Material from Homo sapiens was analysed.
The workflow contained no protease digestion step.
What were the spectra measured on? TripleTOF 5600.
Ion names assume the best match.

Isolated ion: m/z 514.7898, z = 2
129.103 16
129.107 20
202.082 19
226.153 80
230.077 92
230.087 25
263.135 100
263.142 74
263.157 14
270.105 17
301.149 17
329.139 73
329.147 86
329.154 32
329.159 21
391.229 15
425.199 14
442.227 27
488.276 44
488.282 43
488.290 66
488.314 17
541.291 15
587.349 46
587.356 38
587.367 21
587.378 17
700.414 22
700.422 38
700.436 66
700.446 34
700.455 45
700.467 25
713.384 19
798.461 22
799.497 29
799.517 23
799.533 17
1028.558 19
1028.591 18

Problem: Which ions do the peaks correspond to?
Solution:
202.082  a2
230.077  b2
263.142  y2
301.149  a3
329.147  b3
391.229  y3
425.199  b4-NH3
442.227  b4
488.290  y4
541.291  b5
587.356  y5
700.436  y6
799.517  y7

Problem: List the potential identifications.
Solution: NDVLVPKPF, 0.99

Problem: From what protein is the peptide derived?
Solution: Ribosomal biogenesis protein LAS1L (LAS1L, Q9Y4W2), residues 370 to 378.

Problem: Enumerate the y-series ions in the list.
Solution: y2, y3, y4, y5, y6 and y7.